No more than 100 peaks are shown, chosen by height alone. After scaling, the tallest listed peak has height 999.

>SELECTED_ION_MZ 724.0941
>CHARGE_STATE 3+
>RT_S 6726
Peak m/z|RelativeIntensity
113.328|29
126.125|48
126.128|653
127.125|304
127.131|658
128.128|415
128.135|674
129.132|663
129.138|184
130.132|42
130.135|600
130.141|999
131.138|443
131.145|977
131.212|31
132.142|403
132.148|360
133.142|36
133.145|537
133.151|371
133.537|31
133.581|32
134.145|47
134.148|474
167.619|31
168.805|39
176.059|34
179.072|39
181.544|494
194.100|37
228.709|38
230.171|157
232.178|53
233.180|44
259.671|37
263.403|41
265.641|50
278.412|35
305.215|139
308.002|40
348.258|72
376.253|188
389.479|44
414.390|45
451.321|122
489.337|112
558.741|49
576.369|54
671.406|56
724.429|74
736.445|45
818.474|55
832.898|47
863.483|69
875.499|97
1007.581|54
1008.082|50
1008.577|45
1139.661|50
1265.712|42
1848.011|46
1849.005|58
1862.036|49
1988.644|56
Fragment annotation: 126.125 reporter ion | 126.128 reporter ion | 127.125 reporter ion | 127.131 reporter ion | 128.128 reporter ion | 128.135 reporter ion | 129.132 reporter ion | 129.138 reporter ion | 130.132 reporter ion | 130.135 reporter ion | 130.141 reporter ion | 131.138 reporter ion | 131.145 reporter ion | 132.142 reporter ion | 132.148 reporter ion | 133.142 reporter ion | 133.145 reporter ion | 133.151 reporter ion | 134.145 reporter ion | 134.148 reporter ion | 305.215 intact tag | 348.258 a1 | 376.253 b1 | 451.321 y1 | 489.337 b2 | 576.369 b3 | 671.406 y3 | 818.474 y4 | 863.483 b6 | 875.499 y5
Interpretation: (tmtpro)-ALSTGEK(tmtpro)GFGYK(tmtpro)
Probability: 99%
Mods: a TMTpro tag on the N-terminus, a TMTpro tag on K7 and a TMTpro tag on K12; Molecular formula: C81[13C]21H163N17[15N]6O27; Monoisotopic mass: 2169.2615 Da; Error: -0.5 ppm; Bonds covered: 8 of 11; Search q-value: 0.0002; Source protein: Peptidyl-prolyl cis-trans isomerase A (Ppia, P17742); Protein positions: 38-49; Species: Mus musculus; Observed mass: 2169.260 Da

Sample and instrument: Species: Mus musculus. Recorded for this sample: strain: Ts65Dn x B6C3F1 offspring; material: cerebral cortex synaptic fraction; extract: Triton-insoluble synaptic fraction. The peptides come from proteins digested with trypsin. What were the spectra measured on? Orbitrap Fusion.